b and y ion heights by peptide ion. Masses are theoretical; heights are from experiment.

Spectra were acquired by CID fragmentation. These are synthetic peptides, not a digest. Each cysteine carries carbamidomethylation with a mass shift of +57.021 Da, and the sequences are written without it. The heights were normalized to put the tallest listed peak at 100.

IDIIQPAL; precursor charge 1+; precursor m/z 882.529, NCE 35
300.192=7.0 = y3
342.202=24.0 = b3
428.250=13.0 = y4
455.286=23.0 = b4
541.334=3.0 = y5
583.345=100.0 = b5
654.419=1.0 = y6
680.398=5.0 = b6
751.435=22.0 = b7

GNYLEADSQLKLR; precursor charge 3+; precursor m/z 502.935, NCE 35
172.072=9.8 = b2
175.119=1.1 = y1
329.224=2.2 = y5++
335.135=23.9 = b3
372.740=9.8 = y6++
430.253=8.7 = y7++
448.219=17.4 = b4
465.772=47.8 = y8++
530.293=92.4 = y9++
577.262=4.3 = b5
586.835=72.8 = y10++
648.299=1.1 = b6
668.367=100.0 = y11++
763.326=1.1 = b7

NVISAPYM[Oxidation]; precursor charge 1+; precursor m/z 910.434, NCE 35
329.117=6.0 = y2
426.169=100.0 = y3
485.272=2.0 = b5
497.206=12.0 = y4
584.238=12.0 = y5
697.323=8.0 = y6
745.388=3.0 = b7

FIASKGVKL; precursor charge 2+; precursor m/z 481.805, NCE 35
260.197=6.0 = y2
261.160=26.0 = b2
332.197=4.0 = b3
351.729=12.0 = y7++
408.271=9.0 = y8++
416.287=12.0 = y4
419.229=2.0 = b4
544.382=4.0 = y5
547.324=1.0 = b5
631.414=13.0 = y6
702.451=100.0 = y7
703.414=39.0 = b7
815.535=2.0 = y8
831.509=2.0 = b8

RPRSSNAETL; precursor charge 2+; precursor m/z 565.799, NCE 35
233.150=13.3 = y2
254.161=23.3 = b2
292.667=6.7 = b5++
349.688=13.3 = b6++
385.207=6.7 = b7++
410.262=6.7 = b3
449.728=100.0 = b8++
487.749=26.7 = y9++
500.252=56.7 = b9++
547.272=50.0 = y5
877.437=30.0 = y8
974.490=13.3 = y9

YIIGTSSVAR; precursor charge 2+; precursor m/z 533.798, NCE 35
175.119=1.0 = y1
246.156=2.0 = y2
277.155=56.0 = b2
345.224=5.0 = y3
390.239=16.0 = b3
395.725=10.0 = y8++
432.257=6.0 = y4
447.260=3.0 = b4
452.267=2.0 = y9++
519.289=12.0 = y5
548.308=6.0 = b5
620.336=9.0 = y6
635.340=2.0 = b6
677.358=49.0 = y7
790.442=100.0 = y8
821.440=1.0 = b8

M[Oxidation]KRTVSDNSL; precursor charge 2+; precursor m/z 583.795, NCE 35
219.134=7.9 = y2
276.138=7.9 = b2
316.681=5.3 = b5++
333.177=15.8 = y3
417.711=34.2 = b7++
432.239=10.5 = b3
446.230=5.3 = y8++
448.204=10.5 = y4
474.732=60.5 = b8++
518.248=100.0 = b9++
533.286=21.1 = b4
535.236=13.2 = y5
632.355=47.4 = b5
634.304=2.6 = y6
719.387=15.8 = b6
834.414=92.1 = b7
891.453=13.2 = y8
948.457=15.8 = b8
1019.548=2.6 = y9

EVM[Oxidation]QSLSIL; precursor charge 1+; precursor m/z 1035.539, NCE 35
376.154=4.3 = b3
504.212=4.3 = b4
591.244=6.5 = b5
660.393=4.3 = y6
704.328=26.1 = b6
791.360=30.4 = b7
807.428=8.7 = y7
904.444=100.0 = b8

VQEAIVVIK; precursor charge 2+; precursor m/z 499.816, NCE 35
147.113=6.0 = y1
228.134=33.0 = b2
260.197=13.0 = y2
286.213=7.0 = y5++
357.177=9.0 = b3
359.265=5.0 = y3
428.214=3.0 = b4
450.282=12.0 = y8++
458.334=7.0 = y4
541.298=3.0 = b5
571.418=8.0 = y5
640.366=2.0 = b6
642.455=18.0 = y6
739.435=6.0 = b7
771.497=100.0 = y7
852.519=11.0 = b8
899.556=2.0 = y8

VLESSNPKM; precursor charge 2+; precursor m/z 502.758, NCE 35
150.058=2.0 = y1
213.160=36.0 = b2
278.153=2.0 = y2
342.202=10.0 = b3
375.206=11.0 = y3
396.681=3.0 = y7++
428.232=16.0 = b8++
429.234=14.0 = b4
453.223=6.0 = y8++
489.249=5.0 = y4
576.281=6.0 = y5
630.309=7.0 = b6
663.313=23.0 = y6
727.362=1.0 = b7
792.356=100.0 = y7
855.457=12.0 = b8
905.440=6.0 = y8

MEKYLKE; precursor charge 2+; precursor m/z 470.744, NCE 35
148.060=18.0 = y1
261.090=32.0 = b2
276.155=22.0 = y2
333.170=2.0 = b5++
340.703=16.0 = y5++
389.239=25.0 = y3
397.217=43.0 = b6++
405.224=41.0 = y6++
552.303=51.0 = y4
665.333=44.0 = b5
680.398=100.0 = y5
793.428=37.0 = b6
809.440=33.0 = y6

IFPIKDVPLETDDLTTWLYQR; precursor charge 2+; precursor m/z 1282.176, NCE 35
466.241=3.2 = y3
579.325=3.2 = y4
714.419=5.3 = b6
765.404=4.3 = y5
813.487=23.4 = b7
866.452=3.2 = y6
875.936=2.1 = y14++
967.500=4.3 = y7
993.017=2.1 = b17++
1023.624=2.1 = b9
1047.031=12.8 = y17++
1080.584=12.8 = y8
1152.666=100.0 = b10
1195.611=10.6 = y9
1225.634=6.4 = y20++
1253.714=1.1 = b11
1310.638=2.1 = y10
1368.741=5.3 = b12
1411.685=8.5 = y11
1483.768=5.3 = b13
1540.728=3.2 = y12
1653.812=2.1 = y13
1750.865=45.8 = y14
1849.933=6.4 = y15
1964.960=5.3 = y16